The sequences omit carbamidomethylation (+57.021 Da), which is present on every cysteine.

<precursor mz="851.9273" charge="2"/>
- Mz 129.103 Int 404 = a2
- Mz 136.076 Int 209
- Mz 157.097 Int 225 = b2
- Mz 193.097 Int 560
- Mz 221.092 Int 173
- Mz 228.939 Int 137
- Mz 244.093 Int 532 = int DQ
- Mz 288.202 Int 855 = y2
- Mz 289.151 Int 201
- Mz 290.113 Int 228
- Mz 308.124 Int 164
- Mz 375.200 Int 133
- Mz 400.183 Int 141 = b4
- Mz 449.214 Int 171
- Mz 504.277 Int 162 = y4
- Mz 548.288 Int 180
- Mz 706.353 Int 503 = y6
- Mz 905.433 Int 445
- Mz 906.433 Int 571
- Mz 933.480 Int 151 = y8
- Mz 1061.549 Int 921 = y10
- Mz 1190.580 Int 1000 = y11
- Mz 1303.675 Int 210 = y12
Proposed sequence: GVDQLEGAQVMATDLR
Confidence: firm, 99%
Other contenders: none
Source protein: UDP-N-acetylglucosamine 1-carboxyvinyltransferase (murA, B8GZB1)
Taxon: Caulobacter vibrioides
Neutral mass: 1701.840 Da
Residues the ladder does not order: G1-V2, D3-Q4, G7-A8, Q9-V10, M11-A12, T13-D14, L15-R16

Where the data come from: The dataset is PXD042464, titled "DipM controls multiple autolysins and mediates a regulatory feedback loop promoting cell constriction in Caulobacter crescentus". Source species: Caulobacter vibrioides. Sample conditions: strain: NA1000 derivative; material: cells; extract: anti-FLAG co-immunoprecipitation after formaldehyde crosslinking. Proteins were cut into peptides with trypsin. Instrument: Q Exactive Plus; fragmentation: HCD.